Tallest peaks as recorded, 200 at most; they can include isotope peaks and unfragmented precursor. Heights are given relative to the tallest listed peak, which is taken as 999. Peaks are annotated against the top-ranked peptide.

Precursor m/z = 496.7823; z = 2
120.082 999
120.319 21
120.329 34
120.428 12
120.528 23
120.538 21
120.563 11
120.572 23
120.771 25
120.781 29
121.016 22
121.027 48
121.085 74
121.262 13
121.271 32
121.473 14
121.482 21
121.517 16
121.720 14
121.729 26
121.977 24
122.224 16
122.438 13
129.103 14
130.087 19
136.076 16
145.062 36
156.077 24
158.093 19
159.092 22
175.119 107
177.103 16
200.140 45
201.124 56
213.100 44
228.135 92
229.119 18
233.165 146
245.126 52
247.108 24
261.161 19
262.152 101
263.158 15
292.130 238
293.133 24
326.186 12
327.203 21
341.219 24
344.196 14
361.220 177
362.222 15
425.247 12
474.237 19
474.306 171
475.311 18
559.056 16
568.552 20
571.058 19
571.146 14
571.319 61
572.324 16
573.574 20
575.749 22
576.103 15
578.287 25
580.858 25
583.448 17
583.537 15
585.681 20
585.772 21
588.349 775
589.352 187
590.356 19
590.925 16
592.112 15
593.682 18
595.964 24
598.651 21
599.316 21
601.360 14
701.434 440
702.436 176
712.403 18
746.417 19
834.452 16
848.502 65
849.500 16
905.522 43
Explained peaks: 175.119: y(1), 262.152: y(2), 361.220: y(3), 474.306: y(4), 588.349: y(5), 701.434: y(6), 848.502: y(7), 905.522: y(8), 145.062: b(2), 292.130: b(3), 158.093: y(1)-NH3, 245.126: y(2)-NH3, 344.196: y(3)-NH3, 571.319: y(5)-NH3, 200.140: int IN-CO, 228.135: int IN, 233.165: int FI-CO, 261.161: int FI, 327.203: int NLV, 341.219: int INL, 120.082: immonium F, 263.158: y(2) isotope, 293.133: b(3) isotope, 362.222: y(3) isotope, 475.311: y(4) isotope, 572.324: y(5)-NH3 isotope, 589.352: y(5) isotope, 590.356: y(5) 2nd isotope, 702.436: y(6) isotope, 849.500: y(7) isotope
Proposed peptide: SGFINLVSR, probability 99%
Modifications: none | Chemical formula: C44H73N13O13 | Calculated mass: 991.5451 Da | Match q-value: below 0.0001 | Neutral mass: 991.550 Da

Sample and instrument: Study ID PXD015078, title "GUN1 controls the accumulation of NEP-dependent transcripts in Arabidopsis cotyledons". Source organism: Arabidopsis thaliana. Protein digestion was performed with trypsin. MS used: Q Exactive.